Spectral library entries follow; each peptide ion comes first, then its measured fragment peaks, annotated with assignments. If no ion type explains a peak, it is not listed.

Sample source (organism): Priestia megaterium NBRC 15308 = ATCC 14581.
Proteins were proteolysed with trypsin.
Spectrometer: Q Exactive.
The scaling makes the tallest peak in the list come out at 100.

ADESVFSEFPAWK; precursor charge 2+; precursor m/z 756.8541
```text
120.081 = 39% immonium F
129.102 = 13% y1-H2O+
130.086 = 16% y1-NH3+
141.102 = 21% internal PA-CO
147.113 = 19% y1+
159.076 = 29% a2+
159.092 = 35% immonium W
159.112 = 9% internal SV-CO
169.061 = 4% b2-H2O+
169.097 = 29% internal PA
187.071 = 75% b2+
187.106 = 7% internal SV
199.071 = 32% internal ES-H2O
217.081 = 17% internal ES
245.076 = 21% internal DE
245.128 = 6% internal FP
314.098 = 35% internal DES-H2O
316.113 = 9% b3+
316.165 = 22% y2-NH3+
332.108 = 10% internal DES
333.192 = 54% y2+
346.138 = 8% internal FSE-H2O
355.174 = 29% internal PAW
364.151 = 7% internal FSE
385.134 = 25% b4-H2O+
403.144 = 6% b4+
404.229 = 12% y3+
501.282 = 100% y4+
648.350 = 23% y5+
777.389 = 8% y6+
864.422 = 21% y7+
1011.490 = 28% y8+
```
How sure: very high, 99%

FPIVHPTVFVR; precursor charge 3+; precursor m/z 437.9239
```text
110.072 = 46% immonium H
120.081 = 100% immonium F
158.093 = 3% y1-NH3+
171.113 = 6% internal PT-CO
173.129 = 4% internal TV-CO
175.119 = 14% y1+
181.097 = 5% internal PT-H2O
183.149 = 21% internal PI-CO
199.107 = 3% internal PT
201.124 = 3% internal TV
209.140 = 7% internal VH-CO
211.144 = 17% internal PI
217.133 = 5% a2+
219.149 = 2% internal VF-CO
235.119 = 8% internal HP
237.134 = 15% internal VH
247.144 = 3% internal VF
257.163 = 5% y2-NH3+
274.187 = 2% y2+
310.213 = 4% internal PIV
350.218 = 7% internal IVH
404.230 = 4% y3-NH3+
421.255 = 9% y3+
447.271 = 3% internal PIVH
520.324 = 15% y4+
603.363 = 3% y5-H2O+
621.373 = 15% y5+
700.414 = 7% y6-H2O+
718.424 = 56% y6+
855.484 = 10% y7+
```
How sure: very high, 99%

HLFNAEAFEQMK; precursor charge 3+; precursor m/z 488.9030
```text
101.071 = 7% immonium Q
101.108 = 6% immonium K
102.055 = 41% immonium E
110.072 = 37% immonium H
120.081 = 100% immonium F
129.102 = 64% y1-H2O+
130.086 = 31% y1-NH3+
147.113 = 44% y1+
223.155 = 11% a2+
251.150 = 43% b2+
278.153 = 7% y2+
380.207 = 23% b3-H2O+
389.187 = 6% y3-NH3+
398.217 = 13% b3+
406.215 = 8% y3+
512.259 = 21% b4+
517.242 = 10% y4-H2O+
535.253 = 6% y4+
583.296 = 15% b5+
682.325 = 11% y5+
```
How sure: very high, 99%

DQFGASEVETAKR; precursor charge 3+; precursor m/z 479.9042
```text
101.071 = 26% immonium Q
102.055 = 19% immonium E
120.081 = 91% immonium F
129.066 = 39% internal GA
159.076 = 13% internal AS
175.119 = 88% y1+
177.102 = 17% internal FG-CO
189.086 = 13% internal SE-CO
199.071 = 23% internal SE-H2O
205.097 = 68% internal FG
216.098 = 19% a2+
217.082 = 30% internal SE
226.082 = 31% b2-H2O+
227.066 = 53% b2-NH3+
244.092 = 73% b2+
276.134 = 14% internal QF
303.213 = 13% y2+
374.252 = 18% y3+
407.725 = 16% y7-H2O++
459.211 = 9% internal EVET
475.298 = 75% y4+
586.327 = 16% y5-H2O+
604.341 = 86% y5+
703.408 = 100% y6+
832.446 = 23% y7+
919.483 = 56% y8+
1047.537 = 20% y10+
```
How sure: very high, 99%

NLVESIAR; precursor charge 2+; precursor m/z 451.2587
```text
157.133 = 34% internal IA-CO
158.092 = 5% y1-NH3+
175.119 = 39% y1+
185.128 = 12% internal IA
185.165 = 14% internal LV-CO
200.139 = 95% a2+
211.107 = 4% b2-NH3+
213.159 = 4% internal LV
228.134 = 26% b2+
229.130 = 4% y2-NH3+
246.156 = 5% y2+
309.192 = 3% b3-H2O+
310.175 = 4% b3-NH3+
327.202 = 14% b3+
359.238 = 3% y3+
446.272 = 37% y4+
557.303 = 15% y5-H2O+
575.314 = 70% y5+
656.365 = 4% b6+
674.382 = 100% y6+
```
How sure: very high, 99%